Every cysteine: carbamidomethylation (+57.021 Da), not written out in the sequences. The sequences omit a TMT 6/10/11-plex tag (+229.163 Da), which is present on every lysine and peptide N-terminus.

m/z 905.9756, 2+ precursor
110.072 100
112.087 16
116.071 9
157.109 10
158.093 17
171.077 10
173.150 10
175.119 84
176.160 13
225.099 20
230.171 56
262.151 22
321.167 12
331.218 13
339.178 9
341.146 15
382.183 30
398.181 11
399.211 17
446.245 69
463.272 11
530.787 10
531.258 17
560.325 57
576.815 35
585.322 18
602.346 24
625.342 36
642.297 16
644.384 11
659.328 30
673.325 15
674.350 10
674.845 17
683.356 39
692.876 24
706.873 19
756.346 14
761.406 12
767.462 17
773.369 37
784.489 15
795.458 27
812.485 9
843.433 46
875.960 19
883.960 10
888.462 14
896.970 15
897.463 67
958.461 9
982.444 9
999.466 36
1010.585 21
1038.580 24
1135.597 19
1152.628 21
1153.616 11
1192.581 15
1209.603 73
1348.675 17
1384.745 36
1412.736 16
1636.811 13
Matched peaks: {"y1 +R": 175.119, "y2 +S": 262.151, "y3 +H": 399.211, "y5 +PY": 659.328, "y6 +N": 773.369, "y8 +PE": 999.466, "y10 +PL": 1209.603, "y11^2 +R": 683.356, "b1 +T": 331.218, "b2 +D": 446.245, "b3 +R": 602.346, "b5 +PL": 812.485, "b7 +PE": 1038.580, "b8 +N": 1152.628, "b8^2": 576.815, "b9^2 +P": 625.342, "b10 +Y": 1412.736, "b10^2": 706.873, "y1-H2O": 157.109, "y1-NH3": 158.093, "y3-NH3": 382.183, "y5-NH3": 642.297, "y6-NH3": 756.346, "y8-NH3": 982.444, "y10-NH3": 1192.581, "y11-NH3": 1348.675, "y11-H2O^2": 674.350, "y11-NH3^2": 674.845, "b3-NH3": 585.322, "b5-NH3": 795.458, "b8-NH3": 1135.597, "a5": 784.489, "a7": 1010.585, "a10": 1384.745, "prec-H2O^2": 896.970, "prec-NH3^2": 897.463, "int. HS": 225.099, "int. PEN": 341.146, "int. PYH": 398.181, "H immonium": 110.072, "R-NH3 immonium": 112.087, "whole tag": 230.171}
Peptide call: TDRPLPENPYHSR
Certainty: near certain, 99%
Alternatives: none close
Elemental formula: C76[13C]4H124N23[15N]O24
Theoretical neutral mass: 1809.9325 Da
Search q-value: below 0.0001
Precursor neutral mass: 1809.937 Da
Order not shown by the fragments: P4-L5, P6-E7

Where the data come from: Sampled organism(s): Mus musculus. enzyme=trypsin. Measured on Q Exactive HF.